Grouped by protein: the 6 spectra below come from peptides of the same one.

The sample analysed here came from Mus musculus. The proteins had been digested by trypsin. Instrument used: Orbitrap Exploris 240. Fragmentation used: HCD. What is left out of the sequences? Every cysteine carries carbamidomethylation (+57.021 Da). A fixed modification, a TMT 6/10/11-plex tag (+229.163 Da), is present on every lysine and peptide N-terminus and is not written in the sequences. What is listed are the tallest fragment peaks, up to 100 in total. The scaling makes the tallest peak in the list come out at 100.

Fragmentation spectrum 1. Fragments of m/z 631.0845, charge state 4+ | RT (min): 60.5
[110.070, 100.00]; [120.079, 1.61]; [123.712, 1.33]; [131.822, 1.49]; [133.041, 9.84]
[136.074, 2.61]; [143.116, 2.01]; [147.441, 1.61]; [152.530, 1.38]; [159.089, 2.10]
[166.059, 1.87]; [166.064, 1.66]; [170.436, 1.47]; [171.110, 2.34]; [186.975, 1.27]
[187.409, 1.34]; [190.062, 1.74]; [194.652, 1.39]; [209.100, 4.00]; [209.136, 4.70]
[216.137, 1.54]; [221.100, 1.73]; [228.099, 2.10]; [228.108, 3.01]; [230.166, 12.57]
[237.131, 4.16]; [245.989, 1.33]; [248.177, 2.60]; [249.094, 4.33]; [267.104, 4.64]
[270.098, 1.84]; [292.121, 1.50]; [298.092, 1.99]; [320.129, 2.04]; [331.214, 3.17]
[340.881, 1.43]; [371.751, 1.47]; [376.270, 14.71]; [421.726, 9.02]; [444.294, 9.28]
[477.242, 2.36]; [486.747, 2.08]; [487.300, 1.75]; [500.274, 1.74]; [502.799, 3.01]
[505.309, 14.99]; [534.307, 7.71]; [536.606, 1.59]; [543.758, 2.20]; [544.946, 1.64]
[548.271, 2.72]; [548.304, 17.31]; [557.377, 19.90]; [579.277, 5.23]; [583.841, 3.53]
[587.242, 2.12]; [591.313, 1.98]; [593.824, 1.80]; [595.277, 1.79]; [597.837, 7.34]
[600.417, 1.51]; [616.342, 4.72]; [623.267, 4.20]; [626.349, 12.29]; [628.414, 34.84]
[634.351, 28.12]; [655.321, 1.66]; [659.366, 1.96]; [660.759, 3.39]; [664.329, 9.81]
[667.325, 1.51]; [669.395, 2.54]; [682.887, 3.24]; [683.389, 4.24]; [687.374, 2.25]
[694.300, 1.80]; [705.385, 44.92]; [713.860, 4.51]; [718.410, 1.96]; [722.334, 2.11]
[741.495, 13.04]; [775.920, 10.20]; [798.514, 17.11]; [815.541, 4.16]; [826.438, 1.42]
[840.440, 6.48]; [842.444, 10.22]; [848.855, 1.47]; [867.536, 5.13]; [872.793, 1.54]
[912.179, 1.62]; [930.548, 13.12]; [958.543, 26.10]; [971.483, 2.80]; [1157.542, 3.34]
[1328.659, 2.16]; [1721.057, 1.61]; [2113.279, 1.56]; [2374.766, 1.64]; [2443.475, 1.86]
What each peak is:
y(1): 376.270
y(2): 505.309
y(3): 634.351
y(4): 705.385
y(5): 842.444
y(5)++: 421.726
y(6): 971.483
y(7)++: 543.758
y(8): 1157.542
y(8)++: 579.277
y(10)++: 664.329
y(11)++: 713.860
b(1): 331.214
b(2): 444.294
b(3): 557.377
b(4): 628.414
b(5): 741.495
b(6): 798.514
b(7): 958.543
b(8)++: 548.304
b(9)++: 597.837
b(10)++: 626.349
b(11)++: 682.887
b(12)++: 718.410
b(13)++: 775.920
b(14)++: 840.440
y(2)-H2O: 487.300
y(3)-H2O: 616.342
y(4)-H2O: 687.374
y(6)-H2O++: 477.242
y(10)-H2O++: 655.321
a(4): 600.417
a(7): 930.548
int(LG-CO): 143.116
int(LG): 171.110
int(HA): 209.100
int(HV-CO): 209.136
int(HV): 237.131
int(EH-H2O): 249.094
int(EH): 267.104
int(CH-CO): 270.098
int(CH): 298.092
immonium H: 110.070
immonium C(cam): 133.041
whole tag: 230.166
b(11)++ M+1: 683.389
Suggested sequence: TLLALGCHVGIADEHAEEK [secure]

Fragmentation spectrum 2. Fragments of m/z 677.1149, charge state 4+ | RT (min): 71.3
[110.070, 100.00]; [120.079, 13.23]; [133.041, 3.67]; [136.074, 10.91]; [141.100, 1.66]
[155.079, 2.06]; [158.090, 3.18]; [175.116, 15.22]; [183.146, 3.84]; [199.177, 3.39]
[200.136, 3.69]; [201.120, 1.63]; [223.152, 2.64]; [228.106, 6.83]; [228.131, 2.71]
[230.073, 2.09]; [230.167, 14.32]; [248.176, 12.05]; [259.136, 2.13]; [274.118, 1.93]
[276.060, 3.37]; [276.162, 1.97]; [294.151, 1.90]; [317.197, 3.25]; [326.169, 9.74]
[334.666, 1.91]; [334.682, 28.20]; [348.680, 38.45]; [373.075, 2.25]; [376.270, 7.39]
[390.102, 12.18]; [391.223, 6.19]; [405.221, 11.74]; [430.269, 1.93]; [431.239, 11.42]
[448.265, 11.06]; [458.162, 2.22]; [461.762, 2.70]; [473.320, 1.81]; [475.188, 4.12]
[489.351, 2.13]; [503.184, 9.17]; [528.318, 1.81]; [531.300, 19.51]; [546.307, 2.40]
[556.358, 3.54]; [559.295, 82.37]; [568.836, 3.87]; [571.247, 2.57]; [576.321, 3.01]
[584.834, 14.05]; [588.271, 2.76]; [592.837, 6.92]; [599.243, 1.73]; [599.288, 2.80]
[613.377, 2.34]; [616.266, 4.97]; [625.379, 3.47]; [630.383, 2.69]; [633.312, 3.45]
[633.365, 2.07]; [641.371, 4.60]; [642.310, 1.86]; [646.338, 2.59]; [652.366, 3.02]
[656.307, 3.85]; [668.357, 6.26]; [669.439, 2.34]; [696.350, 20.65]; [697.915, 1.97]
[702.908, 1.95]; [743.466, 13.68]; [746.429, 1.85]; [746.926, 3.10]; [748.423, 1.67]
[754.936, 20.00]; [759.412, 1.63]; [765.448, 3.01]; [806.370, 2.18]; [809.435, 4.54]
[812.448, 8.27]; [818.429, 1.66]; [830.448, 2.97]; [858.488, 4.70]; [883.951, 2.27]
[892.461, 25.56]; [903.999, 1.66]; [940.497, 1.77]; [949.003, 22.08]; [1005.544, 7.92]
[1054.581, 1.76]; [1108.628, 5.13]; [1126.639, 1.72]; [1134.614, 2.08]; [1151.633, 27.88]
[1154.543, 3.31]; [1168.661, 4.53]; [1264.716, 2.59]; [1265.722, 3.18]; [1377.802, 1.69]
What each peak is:
y(1): 175.116
y(2): 276.162
y(5): 630.383
y(6): 743.466
y(7): 858.488
y(10): 1168.661
y(10)++: 584.834
y(11)++: 641.371
y(12)++: 697.915
y(13)++: 754.936
y(14)++: 812.448
y(15)++: 892.461
y(16)++: 949.003
y(17)++: 1005.544
b(1): 317.197
b(2): 431.239
b(3): 559.295
b(4): 696.350
b(4)++: 348.680
b(5): 809.435
b(5)++: 405.221
b(6)++: 461.762
b(8)++: 599.288
b(9)++: 656.307
y(1)-NH3: 158.090
y(2)-NH3: 259.136
y(9)-NH3: 1054.581
y(10)-NH3++: 576.321
y(11)-NH3: 1264.716
y(12)-NH3: 1377.802
y(13)-NH3++: 746.429
y(15)-NH3++: 883.951
y(16)-NH3++: 940.497
a(3): 531.300
a(4): 668.357
int(PG): 155.079
int(NL-CO): 200.136
int(NL): 228.131
int(DN): 230.073
int(IC): 274.118
int(CD): 276.060
int(CDN): 390.102
int(ICDN): 503.184
int(PGRDLL): 652.366
immonium H: 110.070
immonium C(cam): 133.041
whole tag: 230.167
y(13)-NH3++ M+1: 746.926
y(11)-NH3 M+1: 1265.722
Suggested sequence: SNQHLICDNLLPGRDLLLQTR [secure]

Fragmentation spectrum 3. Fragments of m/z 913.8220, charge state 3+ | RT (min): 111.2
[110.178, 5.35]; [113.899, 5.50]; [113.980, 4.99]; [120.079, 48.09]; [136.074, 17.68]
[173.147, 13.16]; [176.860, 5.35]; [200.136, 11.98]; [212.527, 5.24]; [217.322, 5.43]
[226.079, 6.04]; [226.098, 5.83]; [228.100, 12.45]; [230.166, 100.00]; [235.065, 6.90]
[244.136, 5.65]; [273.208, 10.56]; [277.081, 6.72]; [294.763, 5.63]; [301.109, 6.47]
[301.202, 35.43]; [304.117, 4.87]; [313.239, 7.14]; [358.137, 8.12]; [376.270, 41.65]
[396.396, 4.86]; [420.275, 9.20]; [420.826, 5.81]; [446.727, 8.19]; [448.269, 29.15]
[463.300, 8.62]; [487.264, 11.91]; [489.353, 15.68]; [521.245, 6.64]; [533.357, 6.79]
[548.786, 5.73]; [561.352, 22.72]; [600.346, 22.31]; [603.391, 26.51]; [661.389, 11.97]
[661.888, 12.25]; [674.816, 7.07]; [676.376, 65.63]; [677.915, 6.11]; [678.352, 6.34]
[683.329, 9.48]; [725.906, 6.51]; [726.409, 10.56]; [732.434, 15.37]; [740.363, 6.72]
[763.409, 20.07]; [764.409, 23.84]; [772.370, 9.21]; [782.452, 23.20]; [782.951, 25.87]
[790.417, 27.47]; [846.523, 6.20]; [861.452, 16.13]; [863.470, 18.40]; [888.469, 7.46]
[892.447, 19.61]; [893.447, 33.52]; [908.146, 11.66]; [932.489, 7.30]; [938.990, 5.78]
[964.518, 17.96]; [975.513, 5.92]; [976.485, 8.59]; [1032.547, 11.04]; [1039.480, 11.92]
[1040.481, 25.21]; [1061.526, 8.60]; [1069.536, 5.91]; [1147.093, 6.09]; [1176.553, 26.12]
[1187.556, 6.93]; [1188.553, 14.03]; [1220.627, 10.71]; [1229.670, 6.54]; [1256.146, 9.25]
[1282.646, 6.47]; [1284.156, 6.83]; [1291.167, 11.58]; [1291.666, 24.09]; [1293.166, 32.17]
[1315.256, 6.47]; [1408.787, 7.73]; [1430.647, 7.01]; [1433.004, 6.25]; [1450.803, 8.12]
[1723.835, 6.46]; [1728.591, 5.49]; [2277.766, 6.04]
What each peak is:
y(1): 376.270
y(2): 489.353
y(3): 603.391
y(4): 732.434
y(5): 863.470
y(6): 964.518
y(7)++: 661.389
y(8): 1450.803
y(8)++: 725.906
y(9)++: 782.452
y(13)++: 975.513
y(14)++: 1032.547
b(1): 301.202
b(2): 448.269
b(3): 561.352
b(4): 676.376
b(5): 790.417
b(6): 861.452
b(7): 932.489
b(8): 1061.526
b(9): 1176.553
b(12)++: 888.469
b(13)++: 938.990
a(1): 273.208
a(2): 420.275
a(3): 533.357
precursor-NH3+++: 908.146
int(DNA): 301.109
immonium F: 120.079
whole tag: 230.166
y(7)++ M+1: 661.888
y(8)++ M+1: 726.409
y(9)++ M+1: 782.951
Suggested sequence: AFLDNAAEDLEKTMENLK [secure]

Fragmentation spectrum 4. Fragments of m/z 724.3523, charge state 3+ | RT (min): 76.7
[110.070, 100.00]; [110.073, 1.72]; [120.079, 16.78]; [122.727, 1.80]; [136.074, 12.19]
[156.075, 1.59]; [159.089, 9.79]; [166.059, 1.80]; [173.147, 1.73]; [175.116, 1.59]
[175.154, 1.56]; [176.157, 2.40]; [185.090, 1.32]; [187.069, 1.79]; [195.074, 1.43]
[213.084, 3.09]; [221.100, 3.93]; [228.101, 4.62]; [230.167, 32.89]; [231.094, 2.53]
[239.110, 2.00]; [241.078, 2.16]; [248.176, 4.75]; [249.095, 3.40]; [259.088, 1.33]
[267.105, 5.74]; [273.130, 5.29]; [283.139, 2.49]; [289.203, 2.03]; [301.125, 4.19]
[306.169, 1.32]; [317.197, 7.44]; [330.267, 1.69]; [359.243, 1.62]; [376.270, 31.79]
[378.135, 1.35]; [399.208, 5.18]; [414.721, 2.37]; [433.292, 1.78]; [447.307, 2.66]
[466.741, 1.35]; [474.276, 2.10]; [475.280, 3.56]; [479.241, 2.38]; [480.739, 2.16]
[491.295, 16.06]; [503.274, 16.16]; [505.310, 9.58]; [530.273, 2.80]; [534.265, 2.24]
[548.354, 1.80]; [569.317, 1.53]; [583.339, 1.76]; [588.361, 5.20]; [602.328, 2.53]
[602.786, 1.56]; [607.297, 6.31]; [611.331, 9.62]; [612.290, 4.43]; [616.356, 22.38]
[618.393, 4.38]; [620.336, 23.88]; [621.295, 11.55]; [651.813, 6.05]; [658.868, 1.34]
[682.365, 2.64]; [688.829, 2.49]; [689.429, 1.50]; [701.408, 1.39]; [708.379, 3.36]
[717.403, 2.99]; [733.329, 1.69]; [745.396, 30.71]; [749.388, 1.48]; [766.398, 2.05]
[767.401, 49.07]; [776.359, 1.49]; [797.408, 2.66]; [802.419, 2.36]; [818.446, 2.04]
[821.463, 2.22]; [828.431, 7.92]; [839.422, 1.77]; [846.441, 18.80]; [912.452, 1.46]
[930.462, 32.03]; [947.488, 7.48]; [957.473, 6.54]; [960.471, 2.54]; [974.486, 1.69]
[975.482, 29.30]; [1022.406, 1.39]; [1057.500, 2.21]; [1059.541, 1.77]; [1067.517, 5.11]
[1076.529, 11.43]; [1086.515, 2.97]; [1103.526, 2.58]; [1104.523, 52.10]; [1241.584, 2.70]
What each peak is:
y(1): 376.270
y(2): 491.295
y(3): 620.336
y(4): 767.401
y(5): 930.462
y(6): 1067.517
y(6)++: 534.265
b(1): 317.197
b(2): 503.274
b(3): 616.356
b(4): 745.396
b(5): 846.441
b(6): 975.482
b(7): 1104.523
b(8): 1241.584
b(8)++: 621.295
b(10)++: 776.359
y(1)-NH3: 359.243
y(3)-H2O: 602.328
y(4)-H2O: 749.388
y(5)-H2O: 912.452
b(5)-H2O: 828.431
b(6)-H2O: 957.473
b(7)-H2O: 1086.515
b(8)-H2O++: 612.290
a(1): 289.203
a(2): 475.280
a(3): 588.361
a(4): 717.403
a(5): 818.446
a(6): 947.488
a(7): 1076.529
int(ET-H2O): 213.084
int(ET): 231.094
int(EH-CO): 239.110
int(EE-H2O): 241.078
int(EH-H2O): 249.095
int(EE): 259.088
int(EH): 267.105
int(HY-CO): 273.130
int(HY): 301.125
immonium H: 110.070
immonium F: 120.079
immonium Y: 136.074
immonium W: 159.089
whole tag: 230.167
Suggested sequence: SWIETEEHYFEDK [secure]

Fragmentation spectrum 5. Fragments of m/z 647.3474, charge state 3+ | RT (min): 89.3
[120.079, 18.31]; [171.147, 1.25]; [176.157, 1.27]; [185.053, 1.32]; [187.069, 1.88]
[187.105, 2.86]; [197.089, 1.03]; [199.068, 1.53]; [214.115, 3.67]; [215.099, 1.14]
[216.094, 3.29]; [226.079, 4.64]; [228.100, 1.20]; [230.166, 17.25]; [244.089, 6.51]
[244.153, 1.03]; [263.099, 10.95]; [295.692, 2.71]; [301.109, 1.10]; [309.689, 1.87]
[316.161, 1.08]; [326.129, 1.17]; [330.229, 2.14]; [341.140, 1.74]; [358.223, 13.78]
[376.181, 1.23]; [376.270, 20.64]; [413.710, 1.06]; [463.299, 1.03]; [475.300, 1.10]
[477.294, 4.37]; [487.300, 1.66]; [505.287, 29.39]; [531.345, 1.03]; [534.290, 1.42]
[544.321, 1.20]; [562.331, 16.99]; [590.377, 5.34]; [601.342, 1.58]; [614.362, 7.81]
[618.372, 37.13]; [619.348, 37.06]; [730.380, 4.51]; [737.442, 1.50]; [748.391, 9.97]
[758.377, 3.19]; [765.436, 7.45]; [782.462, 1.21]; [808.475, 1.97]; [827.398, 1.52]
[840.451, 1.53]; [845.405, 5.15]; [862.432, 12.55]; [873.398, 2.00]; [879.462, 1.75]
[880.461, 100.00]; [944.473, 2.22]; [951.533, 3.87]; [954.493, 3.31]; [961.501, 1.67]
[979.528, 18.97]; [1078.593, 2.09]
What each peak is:
y(1): 376.270
y(3): 562.331
y(4): 619.348
y(5): 748.391
y(6): 862.432
y(7): 961.501
b(1): 358.223
b(2): 505.287
b(3): 618.372
b(4): 765.436
b(5): 880.461
b(6): 979.528
b(7): 1078.593
y(2)-H2O: 487.300
y(2)-H2O++: 244.153
y(3)-H2O: 544.321
y(4)-H2O: 601.342
y(5)-H2O: 730.380
y(6)-NH3: 845.405
y(7)-NH3: 944.473
a(1): 330.229
a(2): 477.294
a(3): 590.377
a(4): 737.442
a(6): 951.533
int(EG): 187.069
int(DV-CO): 187.105
int(VN): 214.115
int(DV): 215.099
int(NE-CO): 216.094
int(NE-H2O): 226.079
int(NE): 244.089
int(FD): 263.099
int(NEG): 301.109
int(IFD): 376.181
immonium F: 120.079
whole tag: 230.166
Suggested sequence: QFIFDVVNEGGEK [secure]

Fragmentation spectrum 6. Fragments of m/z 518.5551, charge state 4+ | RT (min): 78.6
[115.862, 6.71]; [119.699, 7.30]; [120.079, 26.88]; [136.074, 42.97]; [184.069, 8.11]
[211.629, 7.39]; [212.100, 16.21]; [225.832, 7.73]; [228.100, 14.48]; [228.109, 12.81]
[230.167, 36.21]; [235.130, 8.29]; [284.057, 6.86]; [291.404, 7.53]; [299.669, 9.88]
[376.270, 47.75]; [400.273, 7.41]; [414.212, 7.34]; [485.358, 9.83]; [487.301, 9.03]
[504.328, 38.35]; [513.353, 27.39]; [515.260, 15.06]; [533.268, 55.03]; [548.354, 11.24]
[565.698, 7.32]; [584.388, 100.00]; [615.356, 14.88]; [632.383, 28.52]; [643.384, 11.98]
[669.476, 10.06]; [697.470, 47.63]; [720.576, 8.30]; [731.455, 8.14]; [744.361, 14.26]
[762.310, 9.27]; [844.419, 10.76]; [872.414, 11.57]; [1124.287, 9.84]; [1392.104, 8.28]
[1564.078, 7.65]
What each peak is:
y(1): 376.270
y(2): 504.328
y(3): 632.383
y(4): 731.455
b(2): 400.273
b(3): 513.353
b(4): 584.388
b(5): 697.470
y(2)-NH3: 487.301
y(3)-NH3: 615.356
a(3): 485.358
a(5): 669.476
whole tag: 230.167
Suggested sequence: LGIAILNGGNSTVQQK [secure]

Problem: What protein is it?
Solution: Ryanodine receptor 2 (Ryr2, E9Q401).